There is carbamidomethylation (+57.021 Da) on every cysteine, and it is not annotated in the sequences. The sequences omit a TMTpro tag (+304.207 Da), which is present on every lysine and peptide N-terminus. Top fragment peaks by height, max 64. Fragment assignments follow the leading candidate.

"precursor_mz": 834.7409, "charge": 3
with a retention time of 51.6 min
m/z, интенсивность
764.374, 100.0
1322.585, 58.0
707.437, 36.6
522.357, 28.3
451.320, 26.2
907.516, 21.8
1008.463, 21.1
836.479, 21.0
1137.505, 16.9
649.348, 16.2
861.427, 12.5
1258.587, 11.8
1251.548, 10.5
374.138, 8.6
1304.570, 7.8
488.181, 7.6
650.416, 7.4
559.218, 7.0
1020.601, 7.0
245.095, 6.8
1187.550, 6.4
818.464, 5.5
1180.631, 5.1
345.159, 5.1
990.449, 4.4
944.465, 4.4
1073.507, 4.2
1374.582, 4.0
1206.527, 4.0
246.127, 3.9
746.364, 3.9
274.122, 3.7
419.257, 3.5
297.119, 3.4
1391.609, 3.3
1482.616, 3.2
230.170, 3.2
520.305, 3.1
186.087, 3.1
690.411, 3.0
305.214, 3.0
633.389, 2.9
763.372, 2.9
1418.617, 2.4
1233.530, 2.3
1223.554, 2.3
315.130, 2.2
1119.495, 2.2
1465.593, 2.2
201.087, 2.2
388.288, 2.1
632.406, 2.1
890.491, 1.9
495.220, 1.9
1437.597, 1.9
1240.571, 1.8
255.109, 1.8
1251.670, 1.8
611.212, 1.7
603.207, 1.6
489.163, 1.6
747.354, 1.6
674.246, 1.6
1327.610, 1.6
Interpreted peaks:
| m/z | ion |
|---|---|
| 451.320 | y1 |
| 522.357 | y2 |
| 650.416 | y3 |
| 707.437 | y4 |
| 836.479 | y5 |
| 907.516 | y6 |
| 1020.601 | y7 |
| 1180.631 | y8 |
| 1251.670 | y9 |
| 419.257 | b1 |
| 520.305 | b2 |
| 649.348 | b3 |
| 764.374 | b4 |
| 861.427 | b5 |
| 1008.463 | b6 |
| 1137.505 | b7 |
| 1251.548 | b8 |
| 1322.585 | b9 |
| 1482.616 | b10 |
| 632.406 | y3-H2O |
| 633.389 | y3-NH3 |
| 690.411 | y4-NH3 |
| 818.464 | y5-H2O |
| 890.491 | y6-NH3 |
| 746.364 | b4-H2O |
| 747.354 | b4-NH3 |
| 944.465 | b6-CH4SO |
| 990.449 | b6-H2O |
| 1073.507 | b7-CH4SO |
| 1119.495 | b7-H2O |
| 1187.550 | b8-CH4SO |
| 1233.530 | b8-H2O |
| 1258.587 | b9-CH4SO |
| 1304.570 | b9-H2O |
| 1418.617 | b10-CH4SO |
| 1465.593 | b10-NH3 |
| 1223.554 | a8 |
| 186.087 | int(NA) |
| 201.087 | int(AE) |
| 245.095 | int(PM(ox)) |
| 246.127 | int(CL-CO) |
| 274.122 | int(CL) |
| 297.119 | int(ENA-H2O) |
| 315.130 | int(ENA) |
| 345.159 | int(ACL) |
| 374.138 | int(PM(ox)E) |
| 488.181 | int(PM(ox)EN) |
| 489.163 | int(EDPM(ox)) |
| 559.218 | int(PM(ox)ENA) |
| 305.214 | whole tag |
Putative peptide: NTEDPM(ox)ENACLAEGQAK, probability 0.99
Modifications: oxidation on M6; Calculated mass: 2501.2023 Da; Mass error: -0.6 ppm; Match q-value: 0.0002

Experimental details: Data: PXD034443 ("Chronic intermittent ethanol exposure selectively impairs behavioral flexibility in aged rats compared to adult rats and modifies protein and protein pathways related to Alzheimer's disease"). Organism(s): Rattus norvegicus. Recorded for this sample: material: hippocampus; time: young adult (8 weeks old at start); tmt mix: ethanol gavage and water gavage rats; fraction: 9. The proteins were cleaved with trypsin. The measurements were made on Q Exactive HF.